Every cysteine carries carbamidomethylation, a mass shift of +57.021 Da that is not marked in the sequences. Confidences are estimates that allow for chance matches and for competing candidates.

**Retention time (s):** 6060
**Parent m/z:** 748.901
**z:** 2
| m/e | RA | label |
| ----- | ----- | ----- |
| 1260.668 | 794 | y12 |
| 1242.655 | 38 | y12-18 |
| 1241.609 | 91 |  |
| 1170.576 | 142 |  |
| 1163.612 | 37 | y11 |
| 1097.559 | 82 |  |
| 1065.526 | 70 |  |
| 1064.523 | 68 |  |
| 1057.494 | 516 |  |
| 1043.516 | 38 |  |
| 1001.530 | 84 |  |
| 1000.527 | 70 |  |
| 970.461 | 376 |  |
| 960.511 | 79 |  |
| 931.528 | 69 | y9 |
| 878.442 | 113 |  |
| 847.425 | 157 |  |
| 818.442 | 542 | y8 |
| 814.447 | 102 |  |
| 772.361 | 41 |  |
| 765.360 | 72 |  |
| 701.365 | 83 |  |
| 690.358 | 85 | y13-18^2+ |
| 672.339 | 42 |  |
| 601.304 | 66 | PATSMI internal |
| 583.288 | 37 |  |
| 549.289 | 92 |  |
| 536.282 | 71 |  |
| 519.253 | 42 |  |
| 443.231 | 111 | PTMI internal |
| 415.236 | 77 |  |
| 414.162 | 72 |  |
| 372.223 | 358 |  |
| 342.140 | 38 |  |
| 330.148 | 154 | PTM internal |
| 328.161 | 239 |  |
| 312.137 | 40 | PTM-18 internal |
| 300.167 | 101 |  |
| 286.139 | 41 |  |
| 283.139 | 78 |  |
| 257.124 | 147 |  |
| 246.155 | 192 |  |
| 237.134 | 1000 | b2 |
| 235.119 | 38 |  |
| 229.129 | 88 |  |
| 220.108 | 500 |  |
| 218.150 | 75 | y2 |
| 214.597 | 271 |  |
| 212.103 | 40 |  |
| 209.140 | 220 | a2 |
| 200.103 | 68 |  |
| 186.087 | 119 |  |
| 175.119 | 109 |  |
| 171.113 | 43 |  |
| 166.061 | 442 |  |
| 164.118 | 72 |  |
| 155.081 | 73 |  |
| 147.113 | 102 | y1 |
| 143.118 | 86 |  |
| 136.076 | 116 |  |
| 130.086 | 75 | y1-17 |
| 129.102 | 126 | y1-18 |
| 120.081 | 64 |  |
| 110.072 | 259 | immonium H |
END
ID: VHPTMIPATSMIAK - 0.90
Formula: C66H113N17O18S2 | Intensity explained: 39% | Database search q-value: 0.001 | Neutral mass: 1495.787 Da | Stretches of unproven order: V1-H2, T4-M5, P7-I12

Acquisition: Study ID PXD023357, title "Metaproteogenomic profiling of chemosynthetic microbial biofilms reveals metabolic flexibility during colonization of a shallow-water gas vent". Sample details: organism: microbial mat metagenome (Epsilon- and Gammaproteobacteria); material: filamentous microbial biofilm; setting: shallow-water marine gas vent, about 3 m depth; extract: total protein, Laemmli buffer and urea, in-gel trypsin digest; method: label-free nanoLC-MS/MS, C18, Q Exactive HF, data-dependent acquisition. Proteins were digested with trypsin.